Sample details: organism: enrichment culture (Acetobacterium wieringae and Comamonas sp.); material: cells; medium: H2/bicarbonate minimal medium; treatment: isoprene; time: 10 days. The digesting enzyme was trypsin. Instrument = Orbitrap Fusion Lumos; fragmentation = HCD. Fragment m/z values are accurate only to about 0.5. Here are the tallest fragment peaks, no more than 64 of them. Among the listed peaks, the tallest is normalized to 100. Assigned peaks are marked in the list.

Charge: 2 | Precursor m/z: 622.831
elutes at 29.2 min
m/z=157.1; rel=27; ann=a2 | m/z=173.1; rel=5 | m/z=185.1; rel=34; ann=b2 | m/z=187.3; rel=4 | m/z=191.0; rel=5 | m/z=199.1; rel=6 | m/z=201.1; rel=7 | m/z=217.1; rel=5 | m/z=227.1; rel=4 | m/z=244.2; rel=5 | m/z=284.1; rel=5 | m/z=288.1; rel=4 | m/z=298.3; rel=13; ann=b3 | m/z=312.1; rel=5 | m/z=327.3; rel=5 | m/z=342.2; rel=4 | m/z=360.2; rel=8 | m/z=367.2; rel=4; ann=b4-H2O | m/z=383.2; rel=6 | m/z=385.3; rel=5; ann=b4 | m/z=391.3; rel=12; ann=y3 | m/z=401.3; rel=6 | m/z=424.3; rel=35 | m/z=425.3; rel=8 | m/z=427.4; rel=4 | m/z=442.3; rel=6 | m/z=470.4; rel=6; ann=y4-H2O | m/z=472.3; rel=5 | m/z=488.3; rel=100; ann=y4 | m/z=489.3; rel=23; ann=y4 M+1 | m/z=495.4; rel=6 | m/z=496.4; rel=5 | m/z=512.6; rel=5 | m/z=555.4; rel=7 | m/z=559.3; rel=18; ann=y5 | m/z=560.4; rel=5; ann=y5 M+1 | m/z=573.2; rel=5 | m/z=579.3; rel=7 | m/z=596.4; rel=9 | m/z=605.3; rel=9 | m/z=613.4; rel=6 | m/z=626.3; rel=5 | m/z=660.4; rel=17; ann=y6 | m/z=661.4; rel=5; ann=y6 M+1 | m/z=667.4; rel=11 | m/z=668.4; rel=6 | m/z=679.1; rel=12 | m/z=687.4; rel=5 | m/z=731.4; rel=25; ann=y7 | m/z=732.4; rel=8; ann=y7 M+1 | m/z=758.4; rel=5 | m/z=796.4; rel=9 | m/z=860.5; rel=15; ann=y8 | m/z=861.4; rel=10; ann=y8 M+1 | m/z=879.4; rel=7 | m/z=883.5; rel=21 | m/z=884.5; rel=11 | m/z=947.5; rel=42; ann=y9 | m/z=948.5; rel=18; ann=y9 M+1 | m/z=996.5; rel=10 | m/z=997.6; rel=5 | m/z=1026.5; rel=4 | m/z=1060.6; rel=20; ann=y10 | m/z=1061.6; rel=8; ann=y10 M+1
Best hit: ALLSEATAPPM(ox)K
Probability: 99%
PTMs: oxidation on M11; Formula: C54H93N13O18S; Theoretical neutral mass: 1243.6482 Da; Matched intensity: 57%